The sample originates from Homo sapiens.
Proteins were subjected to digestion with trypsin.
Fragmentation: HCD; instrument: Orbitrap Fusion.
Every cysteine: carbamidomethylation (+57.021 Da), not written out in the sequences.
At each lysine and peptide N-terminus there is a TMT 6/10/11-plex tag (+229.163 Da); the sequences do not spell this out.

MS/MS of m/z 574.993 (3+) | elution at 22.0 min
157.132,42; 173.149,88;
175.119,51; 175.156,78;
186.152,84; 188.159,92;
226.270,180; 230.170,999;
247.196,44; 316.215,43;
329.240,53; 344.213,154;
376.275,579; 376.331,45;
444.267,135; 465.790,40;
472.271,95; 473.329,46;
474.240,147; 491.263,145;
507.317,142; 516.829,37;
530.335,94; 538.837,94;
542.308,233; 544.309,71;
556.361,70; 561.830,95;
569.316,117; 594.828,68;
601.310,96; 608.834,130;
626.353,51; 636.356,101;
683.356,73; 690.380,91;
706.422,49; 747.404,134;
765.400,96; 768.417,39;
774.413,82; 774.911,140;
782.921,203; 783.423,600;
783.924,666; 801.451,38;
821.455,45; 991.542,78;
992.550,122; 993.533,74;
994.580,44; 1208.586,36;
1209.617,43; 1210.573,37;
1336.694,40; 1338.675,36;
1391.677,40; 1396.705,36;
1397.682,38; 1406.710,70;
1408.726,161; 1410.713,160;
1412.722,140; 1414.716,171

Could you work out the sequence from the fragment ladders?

Precursor record: m/z 574.993 | charge 3+ | neutral mass 1721.957 Da.

y series, read from the C-terminus, starting from water plus a proton (19.018):
y1 376.275: +357.257 = K(+229.16)
y2 507.317: +131.042 = M
y3 636.356: +129.039 = E
y4 765.400: +129.044 = E
The gap from the last y ion to the whole peptide (MH+) is 957.56, which corresponds to a stretch of undetermined residues

b ladder, starting at 1.007 for a proton, read from the N-terminus:
b1 344.213: +343.206 = N with the terminal +229.16
b2 472.271: +128.058 = Q
b3 601.310: +129.039 = E

Between the cleavages of b 601.310 and y 765.400, by the precursor mass: 357.26 = K(+229.16)

Sequence matched: NQEKEEMK (theoretical mass 1721.959 Da).

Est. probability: 0.99
Fragment annotation:
ion	m/z
y(1)	376.275
y(2)	507.317
y(3)	636.356
y(4)	765.400
y(5)^2+	561.830
y(6)^2+	626.353
y(7)^2+	690.380
b(1)	344.213
b(2)	472.271
b(3)	601.310
b(5)^2+	544.309
b(6)^2+	608.834
a(1)	316.215
precursor-NH3^3+	569.316
intact tag	230.170